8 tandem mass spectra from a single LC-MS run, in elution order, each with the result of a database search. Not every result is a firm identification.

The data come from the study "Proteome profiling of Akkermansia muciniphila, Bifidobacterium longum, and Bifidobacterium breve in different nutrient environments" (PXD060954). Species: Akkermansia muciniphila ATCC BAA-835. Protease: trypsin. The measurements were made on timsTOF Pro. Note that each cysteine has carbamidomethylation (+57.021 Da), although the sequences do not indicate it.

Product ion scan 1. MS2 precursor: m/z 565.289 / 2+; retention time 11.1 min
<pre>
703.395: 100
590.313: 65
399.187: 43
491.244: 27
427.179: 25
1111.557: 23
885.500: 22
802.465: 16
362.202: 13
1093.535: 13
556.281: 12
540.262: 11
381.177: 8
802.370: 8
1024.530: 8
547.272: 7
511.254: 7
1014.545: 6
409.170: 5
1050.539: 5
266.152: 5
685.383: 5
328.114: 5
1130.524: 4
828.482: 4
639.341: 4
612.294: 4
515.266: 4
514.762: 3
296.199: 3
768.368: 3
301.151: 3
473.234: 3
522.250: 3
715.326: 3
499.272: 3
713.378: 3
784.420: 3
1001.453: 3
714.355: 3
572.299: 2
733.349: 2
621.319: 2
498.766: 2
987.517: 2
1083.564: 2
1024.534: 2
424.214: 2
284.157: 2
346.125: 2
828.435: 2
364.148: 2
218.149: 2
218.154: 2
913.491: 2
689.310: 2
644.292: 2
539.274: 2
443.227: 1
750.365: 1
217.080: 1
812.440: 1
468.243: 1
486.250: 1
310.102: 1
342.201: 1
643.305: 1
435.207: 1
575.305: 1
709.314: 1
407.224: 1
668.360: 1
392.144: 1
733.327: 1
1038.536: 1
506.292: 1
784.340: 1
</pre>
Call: DET(-h2o)VIVEGSAK
P(correct): 85%
Assigned peaks: y2 +AK (218.15); y4 +GS (362.20); y5 +E (491.24); y6 +V (590.31); y7 +I (703.40); y8 +V (802.47); y9 +T(-h2o) (885.50); y10 +E (1014.55); b3 +DET(-h2o) (328.11); b4 +V (427.18); b5 +I (540.26); b6 +V (639.34); b7 +E (768.37); y5-H2O (473.23); y6-H2O (572.30); y7-H2O (685.38); y10-H2O^2+ (498.77); b3-H2O (310.10); b4-H2O (409.17); b5-H2O (522.25); b6-H2O (621.32); b7-H2O (750.37); a2 (217.08); a4 (399.19); precursor-H2O^2+ (556.28); int IVE (342.20); y10-H2O^2+ isotope (499.27)

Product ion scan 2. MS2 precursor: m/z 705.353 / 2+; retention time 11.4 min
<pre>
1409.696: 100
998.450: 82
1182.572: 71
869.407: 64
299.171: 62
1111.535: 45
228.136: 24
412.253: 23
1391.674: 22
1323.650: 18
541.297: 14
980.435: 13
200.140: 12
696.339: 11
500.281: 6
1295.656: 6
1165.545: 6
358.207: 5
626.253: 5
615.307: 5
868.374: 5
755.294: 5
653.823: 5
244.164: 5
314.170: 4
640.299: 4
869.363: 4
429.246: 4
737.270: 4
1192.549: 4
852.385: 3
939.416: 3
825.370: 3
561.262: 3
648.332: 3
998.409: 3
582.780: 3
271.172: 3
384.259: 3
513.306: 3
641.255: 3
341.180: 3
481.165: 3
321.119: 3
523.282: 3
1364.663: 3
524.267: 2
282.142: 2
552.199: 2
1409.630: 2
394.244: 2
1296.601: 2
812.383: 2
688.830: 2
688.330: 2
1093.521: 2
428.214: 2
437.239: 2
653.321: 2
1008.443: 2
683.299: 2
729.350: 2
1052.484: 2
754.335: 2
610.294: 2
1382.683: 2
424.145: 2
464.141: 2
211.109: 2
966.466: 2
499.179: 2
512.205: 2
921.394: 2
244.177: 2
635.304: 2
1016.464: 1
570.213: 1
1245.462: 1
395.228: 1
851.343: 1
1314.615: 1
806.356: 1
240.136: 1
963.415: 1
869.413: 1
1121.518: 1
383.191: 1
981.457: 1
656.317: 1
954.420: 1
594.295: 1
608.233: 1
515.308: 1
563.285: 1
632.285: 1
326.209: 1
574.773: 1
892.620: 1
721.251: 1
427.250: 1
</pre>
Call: NIAIEGT(-h2o)NDAANPK
P(correct): 85%
Assigned peaks: y2 +PK (244.16); y3 +N (358.21); y4 +A (429.25); y5 +A (500.28); y6 +D (615.31); y7 +N (729.35); y8 +T(-h2o) (812.38); y9 +G (869.41); y10 +E (998.45); y11 +I (1111.54); y12 +A (1182.57); y13 +I (1295.66); y13^2+ (648.33); b2 +NI (228.14); b3 +A (299.17); b4 +I (412.25); b5 +E (541.30); b10 (981.46); y3-NH3 (341.18); y9-NH3 (852.39); y10-H2O (980.44); y11-H2O (1093.52); y12-NH3 (1165.55); y12-H2O^2+ (582.78); b2-NH3 (211.11); b3-NH3 (282.14); b4-H2O (394.24); b4-NH3 (395.23); b5-H2O (523.28); b5-NH3 (524.27); a2 (200.14); a4 (384.26); precursor (1409.70); int AIE (314.17); int IEGT(-h2o) (383.19)

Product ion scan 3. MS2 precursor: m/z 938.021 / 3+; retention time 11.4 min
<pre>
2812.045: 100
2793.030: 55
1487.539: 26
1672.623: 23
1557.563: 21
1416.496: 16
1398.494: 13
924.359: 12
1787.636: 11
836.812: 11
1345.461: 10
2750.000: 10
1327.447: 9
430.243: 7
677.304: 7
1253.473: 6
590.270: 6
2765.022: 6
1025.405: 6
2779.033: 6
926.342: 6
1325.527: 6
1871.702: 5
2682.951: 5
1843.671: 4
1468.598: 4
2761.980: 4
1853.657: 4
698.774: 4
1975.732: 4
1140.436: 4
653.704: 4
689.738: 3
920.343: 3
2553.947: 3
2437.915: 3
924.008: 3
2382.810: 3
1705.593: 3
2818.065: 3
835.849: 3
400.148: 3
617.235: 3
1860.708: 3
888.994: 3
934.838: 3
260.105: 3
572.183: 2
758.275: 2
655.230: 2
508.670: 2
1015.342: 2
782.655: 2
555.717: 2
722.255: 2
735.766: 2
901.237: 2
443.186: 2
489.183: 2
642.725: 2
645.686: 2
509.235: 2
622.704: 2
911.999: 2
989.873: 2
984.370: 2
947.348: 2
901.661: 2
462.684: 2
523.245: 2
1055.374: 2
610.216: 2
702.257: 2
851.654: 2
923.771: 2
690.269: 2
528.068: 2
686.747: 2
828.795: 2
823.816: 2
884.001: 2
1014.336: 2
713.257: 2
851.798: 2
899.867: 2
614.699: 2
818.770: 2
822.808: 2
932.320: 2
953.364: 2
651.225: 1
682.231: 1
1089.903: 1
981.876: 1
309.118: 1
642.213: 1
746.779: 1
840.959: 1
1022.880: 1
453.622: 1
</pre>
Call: M(ox)QDNQTELETTAAANDTSCSCPSAR + a calcium ion in place of two protons (+37.947 Da) (site open)
P(correct): 40%
Assigned peaks: y4 (430.24); y5 +C (590.27); y6 +S (677.30); y8 +SC (924.36); y8^2+ (462.68); y9 +T (1025.41); y10 +D (1140.44); y12 +AN (1325.53); y13^2+ +A (698.77); y17^2+ (899.87); b8 (1014.34); b11 +ETT (1345.46); b12 +A (1416.50); b13 +A (1487.54); b15 +AN (1672.62); b16 +D (1787.64); b18 +TS (1975.73); b21 +CSC (2382.81); y13-NH3^2+ (690.27); b11-H2O (1327.45); b12-H2O (1398.49); b17-NH3 (1871.70); precursor (2812.05)

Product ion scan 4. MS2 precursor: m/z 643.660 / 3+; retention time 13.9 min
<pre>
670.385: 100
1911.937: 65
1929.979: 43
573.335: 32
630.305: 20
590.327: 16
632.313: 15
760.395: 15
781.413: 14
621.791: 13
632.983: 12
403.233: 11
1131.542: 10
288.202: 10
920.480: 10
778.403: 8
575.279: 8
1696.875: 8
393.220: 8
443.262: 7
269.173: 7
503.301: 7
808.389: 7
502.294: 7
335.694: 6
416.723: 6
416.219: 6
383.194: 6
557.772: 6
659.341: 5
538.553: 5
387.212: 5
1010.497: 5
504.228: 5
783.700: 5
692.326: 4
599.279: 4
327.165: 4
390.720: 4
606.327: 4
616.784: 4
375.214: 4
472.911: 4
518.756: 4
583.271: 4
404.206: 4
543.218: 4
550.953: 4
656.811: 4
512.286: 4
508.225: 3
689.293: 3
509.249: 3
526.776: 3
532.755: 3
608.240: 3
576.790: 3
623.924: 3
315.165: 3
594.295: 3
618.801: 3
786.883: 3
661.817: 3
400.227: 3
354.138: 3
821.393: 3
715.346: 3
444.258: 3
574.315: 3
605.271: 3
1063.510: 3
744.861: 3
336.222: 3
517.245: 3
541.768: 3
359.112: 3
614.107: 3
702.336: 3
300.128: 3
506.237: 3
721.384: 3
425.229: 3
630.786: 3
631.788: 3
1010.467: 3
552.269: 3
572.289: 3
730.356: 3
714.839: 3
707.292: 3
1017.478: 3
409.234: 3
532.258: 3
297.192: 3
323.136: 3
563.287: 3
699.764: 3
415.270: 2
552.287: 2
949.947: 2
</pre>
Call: no reliable match

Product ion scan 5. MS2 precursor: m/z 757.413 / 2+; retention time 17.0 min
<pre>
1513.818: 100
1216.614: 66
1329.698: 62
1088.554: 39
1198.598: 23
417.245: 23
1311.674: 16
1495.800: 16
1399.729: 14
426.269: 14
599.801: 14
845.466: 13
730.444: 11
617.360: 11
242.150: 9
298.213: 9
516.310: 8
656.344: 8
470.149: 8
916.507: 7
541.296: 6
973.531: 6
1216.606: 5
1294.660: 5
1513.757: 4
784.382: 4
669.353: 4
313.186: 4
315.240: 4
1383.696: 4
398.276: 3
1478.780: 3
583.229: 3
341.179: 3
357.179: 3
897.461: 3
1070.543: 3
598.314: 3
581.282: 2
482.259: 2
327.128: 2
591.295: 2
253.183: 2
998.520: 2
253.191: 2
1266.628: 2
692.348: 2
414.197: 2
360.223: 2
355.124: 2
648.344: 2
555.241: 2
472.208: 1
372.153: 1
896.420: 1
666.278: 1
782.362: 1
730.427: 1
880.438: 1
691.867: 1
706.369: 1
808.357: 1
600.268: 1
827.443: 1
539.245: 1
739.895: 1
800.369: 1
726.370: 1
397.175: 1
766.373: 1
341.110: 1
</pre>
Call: LALQN(deam)GADLTVGNVK
P(correct): 99%
Assigned peaks: y3 +NVK (360.22); y4 +G (417.25); y5 +V (516.31); y6 +T (617.36); y7 +L (730.44); y8 +D (845.47); y9 +A (916.51); y10 +G (973.53); y11 +N(deam) (1088.55); y12 +Q (1216.61); y13 +L (1329.70); b3 +LAL (298.21); b4 +Q (426.27); b5 +N(deam) (541.30); b6 +G (598.31); b7 +A (669.35); b8 +D (784.38); b9 +L (897.46); b10 +T (998.52); y11-H2O (1070.54); y12-H2O (1198.60); y12-H2O^2+ (599.80); y13-H2O^2+ (656.34); y14-NH3 (1383.70); y14-H2O^2+ (691.87); b8-H2O (766.37); b9-NH3 (880.44); a4 (398.28); precursor (1513.82); int LQ (242.15); int ALQ (313.19); int QN(deam)GA (372.15); int LQN(deam)G (414.20)

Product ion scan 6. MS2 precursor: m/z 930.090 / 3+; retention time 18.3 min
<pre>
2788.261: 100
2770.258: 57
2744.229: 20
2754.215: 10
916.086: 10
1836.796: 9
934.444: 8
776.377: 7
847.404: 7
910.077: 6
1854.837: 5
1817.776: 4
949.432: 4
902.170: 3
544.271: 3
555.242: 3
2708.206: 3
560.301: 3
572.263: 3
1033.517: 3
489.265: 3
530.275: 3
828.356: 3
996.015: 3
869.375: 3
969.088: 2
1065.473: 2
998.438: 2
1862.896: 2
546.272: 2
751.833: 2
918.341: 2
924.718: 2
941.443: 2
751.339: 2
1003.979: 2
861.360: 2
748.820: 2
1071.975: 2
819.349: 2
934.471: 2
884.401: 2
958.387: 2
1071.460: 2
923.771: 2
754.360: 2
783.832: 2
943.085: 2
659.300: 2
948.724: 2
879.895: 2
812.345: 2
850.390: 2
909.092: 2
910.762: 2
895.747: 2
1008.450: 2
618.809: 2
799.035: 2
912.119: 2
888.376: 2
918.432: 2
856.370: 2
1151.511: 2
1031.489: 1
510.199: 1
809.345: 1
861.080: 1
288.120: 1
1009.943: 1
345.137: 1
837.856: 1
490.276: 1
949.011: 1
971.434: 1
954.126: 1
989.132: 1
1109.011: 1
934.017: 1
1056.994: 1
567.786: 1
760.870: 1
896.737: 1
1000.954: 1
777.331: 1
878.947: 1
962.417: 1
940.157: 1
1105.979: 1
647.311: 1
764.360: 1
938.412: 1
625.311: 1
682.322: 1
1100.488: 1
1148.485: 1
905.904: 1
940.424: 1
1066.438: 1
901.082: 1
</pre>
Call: TEGGNISLGDNSVLDGTTVSAESADLNK plus an aluminium ion in place of three protons (+23.958 Da), site not determined
P(correct): 40%
Assigned peaks: y4 (489.27); y5 +A (560.30); y7 +ES (776.38); y8 +A (847.40); y9 +S (934.44); y10 +V (1033.52); y11^2+ +T (567.79); y15^2+ (760.87); y21^2+ (1065.47); y22^2+ +S (1109.01); b3 +TEG (288.12); b4 +G (345.14); b6 +NI (572.26); b7 +S (659.30); b19 (1854.84); y19-H2O^2+ (971.43); y21-NH3^2+ (1056.99); y22-NH3^2+ (1100.49); b6-NH3 (555.24); b8-H2O (754.36); b19-H2O (1836.80); a6 (544.27); precursor (2788.26)

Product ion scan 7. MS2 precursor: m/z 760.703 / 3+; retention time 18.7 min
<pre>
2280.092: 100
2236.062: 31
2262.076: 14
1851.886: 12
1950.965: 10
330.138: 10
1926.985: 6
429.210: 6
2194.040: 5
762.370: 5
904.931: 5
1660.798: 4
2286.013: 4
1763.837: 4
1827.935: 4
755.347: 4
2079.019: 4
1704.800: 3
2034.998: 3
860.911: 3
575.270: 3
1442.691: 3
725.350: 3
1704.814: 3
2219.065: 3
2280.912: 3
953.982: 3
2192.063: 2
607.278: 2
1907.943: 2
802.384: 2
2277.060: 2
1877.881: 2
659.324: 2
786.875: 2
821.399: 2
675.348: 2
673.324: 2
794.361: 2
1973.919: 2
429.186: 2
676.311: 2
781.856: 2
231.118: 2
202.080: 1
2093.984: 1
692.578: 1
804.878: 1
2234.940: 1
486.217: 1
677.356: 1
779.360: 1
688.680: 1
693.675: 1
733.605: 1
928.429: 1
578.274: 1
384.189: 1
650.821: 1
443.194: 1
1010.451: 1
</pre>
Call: SNQVFVYTKPGMDITPTVMK with an aluminium ion in place of three protons (+23.958 Da); the site is not settled
P(correct): 40%
Assigned peaks: y8 (928.43); y11^2+ +PGM (607.28); y13 +TK (1442.69); y15 +VY (1704.81); y16 +F (1851.89); y17 +V (1950.97); y18 +Q (2079.02); y18^3+ (693.68); b2 +SN (202.08); b3 +Q (330.14); b4 +V (429.21); b6 +FV (675.35); b14-NH3^2+ (794.36); precursor (2280.09)

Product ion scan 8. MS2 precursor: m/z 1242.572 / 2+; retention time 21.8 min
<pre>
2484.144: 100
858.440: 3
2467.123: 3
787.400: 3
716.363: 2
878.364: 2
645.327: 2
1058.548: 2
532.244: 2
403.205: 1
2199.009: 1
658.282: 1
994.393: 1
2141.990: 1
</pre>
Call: GIDGPMSGYN(deam)GNVYTVAAALENNR
P(correct): 65%
Runners-up: GIDGPMSGYNGN(deam)VYTVAAALENNR - 15%
Too few site-determining ions to place the modification firmly.
Assigned peaks (first sequence): y3 +NNR (403.21); y4 +E (532.24); y5 +L (645.33); y6 +A (716.36); y7 +A (787.40); y8 +A (858.44); y10 +TV (1058.55); y20 (2141.99); y21 +G (2199.01); b7 (658.28); b9 +GY (878.36); precursor (2484.14)